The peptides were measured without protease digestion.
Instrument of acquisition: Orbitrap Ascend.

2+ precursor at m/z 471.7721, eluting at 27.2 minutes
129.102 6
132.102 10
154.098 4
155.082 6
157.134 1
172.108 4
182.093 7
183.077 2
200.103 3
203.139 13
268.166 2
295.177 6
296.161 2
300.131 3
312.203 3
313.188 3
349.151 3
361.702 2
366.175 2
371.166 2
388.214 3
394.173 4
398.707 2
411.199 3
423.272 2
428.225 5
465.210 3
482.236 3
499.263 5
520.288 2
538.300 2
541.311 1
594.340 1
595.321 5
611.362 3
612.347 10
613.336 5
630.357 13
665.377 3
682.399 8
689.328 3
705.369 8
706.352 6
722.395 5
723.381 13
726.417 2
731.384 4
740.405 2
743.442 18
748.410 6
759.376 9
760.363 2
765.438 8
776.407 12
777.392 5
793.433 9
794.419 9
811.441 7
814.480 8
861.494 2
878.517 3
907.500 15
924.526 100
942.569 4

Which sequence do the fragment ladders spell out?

Precursor m/z 471.7721, charge 2+, neutral mass 941.530 Da.

Reading from the C-terminal end, the y series starts at water plus a proton (19.018):
y1 132.102: +113.084 = L/I
y2 203.139: +71.037 = A
y? 630.357: +427.218 = a gap (residues unknown)
y? 743.442: +113.085 = L/I
y? 814.480: +71.038 = A
Taking the last y ion from MH+ leaves 128.06 = Q

b ladder as read from the N-terminus, with a proton (1.007) as the base:
b2 200.103: +199.096 = maybe A + Q; order not shown
b3 313.188: +113.085 = L/I
b? 612.347: +299.159 = maybe L/I + W; order not shown
b? 740.405: +128.058 = Q
b? 811.441: +71.036 = A
From the last b ion to the whole peptide (MH+ - H2O): 113.09 = L/I

Sequence with mass gaps: QAL[gap 299.159]QAL. L is written for L/I.

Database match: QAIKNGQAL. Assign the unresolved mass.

The gap of 299.159 is KNG, calculated 299.159.
Total: 941.529 Da calculated, 941.530 Da from the precursor.

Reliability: confident, 99%
Assigned peaks: 132.102 (y1), 203.139 (y2), 630.357 (y6), 743.442 (y7), 814.480 (y8), 200.103 (b2), 313.188 (b3), 612.347 (b6), 740.405 (b7), 811.441 (b8), 613.336 (y6-NH3), 726.417 (y7-NH3), 182.093 (b2-H2O), 183.077 (b2-NH3), 295.177 (b3-H2O), 296.161 (b3-NH3), 423.272 (b4-H2O), 538.300 (b5-NH3), 594.340 (b6-H2O), 595.321 (b6-NH3), 722.395 (b7-H2O), 723.381 (b7-NH3), 361.702 (b7-H2O²⁺), 793.433 (b8-H2O), 794.419 (b8-NH3), 172.108 (a2), 300.131 (int NGQ), 371.166 (int NGQA), 428.225 (int KNGQ)